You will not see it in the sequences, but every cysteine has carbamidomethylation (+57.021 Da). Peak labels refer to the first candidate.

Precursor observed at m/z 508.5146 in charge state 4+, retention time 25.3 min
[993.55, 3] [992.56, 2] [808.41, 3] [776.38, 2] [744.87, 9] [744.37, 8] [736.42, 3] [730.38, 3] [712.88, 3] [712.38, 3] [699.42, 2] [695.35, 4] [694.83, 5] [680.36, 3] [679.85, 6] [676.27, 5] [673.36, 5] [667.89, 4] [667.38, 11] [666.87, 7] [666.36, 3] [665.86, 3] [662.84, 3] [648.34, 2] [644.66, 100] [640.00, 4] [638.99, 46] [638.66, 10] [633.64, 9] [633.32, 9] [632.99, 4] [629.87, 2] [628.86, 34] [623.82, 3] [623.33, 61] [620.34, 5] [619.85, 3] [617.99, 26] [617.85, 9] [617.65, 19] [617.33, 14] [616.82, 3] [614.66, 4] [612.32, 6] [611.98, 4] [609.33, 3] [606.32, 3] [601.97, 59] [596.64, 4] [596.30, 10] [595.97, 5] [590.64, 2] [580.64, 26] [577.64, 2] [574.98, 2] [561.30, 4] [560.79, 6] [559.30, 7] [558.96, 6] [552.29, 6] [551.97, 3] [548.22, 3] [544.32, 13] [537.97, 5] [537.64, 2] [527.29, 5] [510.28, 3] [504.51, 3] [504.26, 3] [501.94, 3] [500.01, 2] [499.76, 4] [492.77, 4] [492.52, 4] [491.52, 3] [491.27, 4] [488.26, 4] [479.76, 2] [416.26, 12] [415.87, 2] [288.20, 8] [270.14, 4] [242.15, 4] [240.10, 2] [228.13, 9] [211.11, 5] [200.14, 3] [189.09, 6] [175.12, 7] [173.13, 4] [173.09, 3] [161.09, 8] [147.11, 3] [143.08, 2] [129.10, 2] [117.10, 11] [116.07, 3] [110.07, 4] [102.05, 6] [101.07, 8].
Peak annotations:
- y15 3+, 644.66
- y14 3+, 601.97
- y10 2+, 628.86
- y4, 544.32
- y3, 416.26
- b12 2+ isotope, 744.87
- b2, 228.13
- b12 2+, 744.37
- y2, 288.20
- imm(Q), 101.07
- y1, 175.12
- y13 3+ isotope, 559.30
- y13 3+, 558.96
- b11 2+, 679.85
- imm(E), 102.05
- y5, 673.36
- y4-NH3, 527.29
- b2-NH3, 211.11
- y10-NH3 2+, 620.34
- p-CH4SO 4+ isotope, 492.77
- p-CH4SO 4+, 492.52
- a2, 200.14
- y10-H2O 2+, 619.85
- b10 3+, 415.87
Best hit: VQEM(ox)RDQRVSLEQQLR 0.99
Formula: C82H143N29O29S
Theoretical neutral mass: 2030.0327 Da
Mass error: -1.7 ppm
Bond coverage: 10 of 15
Species: Homo sapiens

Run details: Taxonomy: Homo sapiens. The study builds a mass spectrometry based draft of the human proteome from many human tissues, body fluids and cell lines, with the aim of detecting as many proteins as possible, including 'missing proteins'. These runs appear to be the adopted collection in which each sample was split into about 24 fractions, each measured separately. The enzyme used for digestion was trypsin. Fragmentation by HCD.